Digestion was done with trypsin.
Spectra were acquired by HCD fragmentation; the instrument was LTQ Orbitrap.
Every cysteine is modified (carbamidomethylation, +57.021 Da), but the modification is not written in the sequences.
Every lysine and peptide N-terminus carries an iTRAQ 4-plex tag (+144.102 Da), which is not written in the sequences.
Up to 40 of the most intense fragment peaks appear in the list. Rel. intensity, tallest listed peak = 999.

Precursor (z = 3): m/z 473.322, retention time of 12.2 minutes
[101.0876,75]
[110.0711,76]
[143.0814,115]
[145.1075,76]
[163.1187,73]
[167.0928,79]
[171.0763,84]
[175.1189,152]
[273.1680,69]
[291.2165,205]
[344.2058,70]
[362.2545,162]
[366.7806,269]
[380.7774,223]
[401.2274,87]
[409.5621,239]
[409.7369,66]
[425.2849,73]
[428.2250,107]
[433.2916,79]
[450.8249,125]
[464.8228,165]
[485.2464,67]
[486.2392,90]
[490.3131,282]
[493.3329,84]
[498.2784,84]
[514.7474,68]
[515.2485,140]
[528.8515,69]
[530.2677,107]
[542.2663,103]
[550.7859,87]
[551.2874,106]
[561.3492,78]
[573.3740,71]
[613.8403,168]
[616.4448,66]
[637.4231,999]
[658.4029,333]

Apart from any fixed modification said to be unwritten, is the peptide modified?
None.

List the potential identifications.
{"AKKPAGAAK": "90%"}

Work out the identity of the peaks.
291.2165: y1, 362.2545: y2, 433.2916: y3, 490.3131: y4, 561.3492: y5, 658.4029: y6, 380.7774: b3++, 464.8228: b5++, 493.3329: b6++, 528.8515: b7++

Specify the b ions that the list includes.
b3, b5, b6 and b7.

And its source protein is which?
Histone H1.4 (H1-4, P10412), residues 128 to 136.

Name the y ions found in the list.
y1, y2, y3, y4, y5 and y6.

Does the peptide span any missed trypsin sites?
Total missed: 1 (after K2).